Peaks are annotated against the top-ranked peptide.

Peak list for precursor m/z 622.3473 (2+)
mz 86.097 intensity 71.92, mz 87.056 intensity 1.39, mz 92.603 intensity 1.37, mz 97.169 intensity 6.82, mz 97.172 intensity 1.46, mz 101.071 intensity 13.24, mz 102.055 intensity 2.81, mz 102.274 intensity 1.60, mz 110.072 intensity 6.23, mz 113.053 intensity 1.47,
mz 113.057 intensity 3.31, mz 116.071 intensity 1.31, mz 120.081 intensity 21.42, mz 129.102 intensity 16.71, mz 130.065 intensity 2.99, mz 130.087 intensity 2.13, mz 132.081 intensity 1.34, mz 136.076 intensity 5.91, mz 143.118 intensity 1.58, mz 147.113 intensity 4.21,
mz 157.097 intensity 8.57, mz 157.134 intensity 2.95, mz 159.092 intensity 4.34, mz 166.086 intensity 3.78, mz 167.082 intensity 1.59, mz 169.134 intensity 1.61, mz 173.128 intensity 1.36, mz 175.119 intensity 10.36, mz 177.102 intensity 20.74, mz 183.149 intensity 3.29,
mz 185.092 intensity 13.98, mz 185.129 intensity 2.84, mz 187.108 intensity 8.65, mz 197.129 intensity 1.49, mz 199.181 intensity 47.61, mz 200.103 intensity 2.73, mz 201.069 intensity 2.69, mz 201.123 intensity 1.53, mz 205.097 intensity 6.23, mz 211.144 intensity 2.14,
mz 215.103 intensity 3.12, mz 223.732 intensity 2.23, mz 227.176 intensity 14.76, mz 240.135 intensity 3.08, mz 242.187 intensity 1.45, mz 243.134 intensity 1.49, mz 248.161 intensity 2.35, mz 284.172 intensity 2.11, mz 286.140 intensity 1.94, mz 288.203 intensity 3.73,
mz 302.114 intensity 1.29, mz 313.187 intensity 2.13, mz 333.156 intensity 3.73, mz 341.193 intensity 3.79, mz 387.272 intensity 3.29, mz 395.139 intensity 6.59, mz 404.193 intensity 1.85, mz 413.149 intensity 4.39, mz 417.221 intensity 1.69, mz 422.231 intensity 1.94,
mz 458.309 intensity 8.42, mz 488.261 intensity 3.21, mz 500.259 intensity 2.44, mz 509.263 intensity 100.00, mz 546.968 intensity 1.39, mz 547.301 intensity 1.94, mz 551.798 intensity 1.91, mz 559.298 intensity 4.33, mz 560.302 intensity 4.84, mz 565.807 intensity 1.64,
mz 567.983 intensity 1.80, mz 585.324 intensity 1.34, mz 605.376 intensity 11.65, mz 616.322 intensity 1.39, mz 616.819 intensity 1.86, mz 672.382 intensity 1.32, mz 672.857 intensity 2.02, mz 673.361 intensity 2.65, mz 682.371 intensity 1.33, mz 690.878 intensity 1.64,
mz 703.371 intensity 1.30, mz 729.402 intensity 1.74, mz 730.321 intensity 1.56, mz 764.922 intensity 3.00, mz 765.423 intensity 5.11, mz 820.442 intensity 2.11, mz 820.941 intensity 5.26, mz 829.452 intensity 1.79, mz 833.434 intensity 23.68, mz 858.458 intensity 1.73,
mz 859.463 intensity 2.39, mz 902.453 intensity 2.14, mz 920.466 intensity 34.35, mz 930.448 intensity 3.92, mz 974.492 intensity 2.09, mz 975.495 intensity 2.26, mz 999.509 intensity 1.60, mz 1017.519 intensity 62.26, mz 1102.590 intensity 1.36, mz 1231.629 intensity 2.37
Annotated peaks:
y1+ +R	175.119
y2+ +L	288.203
y3+ +V	387.272
y4+ +A	458.309
y5+ +F	605.376
y6+ +C[Nethylmaleimide]	833.434
y6++	417.221
y7+ +S	920.466
y8+ +P	1017.519
y8++	509.263
y9++ +L	565.807
b2+ +LL	227.176
y7-H2O+	902.453
y8-H2O+	999.509
y8-H2O++	500.259
a2+	199.181
int PS-CO	157.097
int PS-H2O	167.082
int LP-CO	183.149
int PS	185.092
int LP	211.144
int PSC[Nethylmaleimide]-H2O	395.139
int PSC[Nethylmaleimide]	413.149
int PSC[Nethylmaleimide]FAV	730.321
immonium L/I	86.097
immonium F	120.081
Call: LLPSC[Nethylmaleimide]FAVLR
Conf.: very strong, 99%
Lower-ranked matches: n/a
Modifications: N-ethylmaleimide on C5
Elemental formula: C58H94N14O14S
Theoretical neutral mass: 1242.6795 Da
Source protein: Protein unc-13 homolog 4B (stac, Q9VBY8)
Species: Drosophila melanogaster
Precursor neutral mass: 1242.680 Da
Stretches of unproven order: none

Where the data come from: Species sampled: Drosophila melanogaster. The sample: strain: S2R+; material: cells; genotype: control knockdown (lacZ dsRNA). Proteins were subjected to digestion with trypsin. Fragmentation was carried out by HCD, with Q Exactive Plus as the instrument.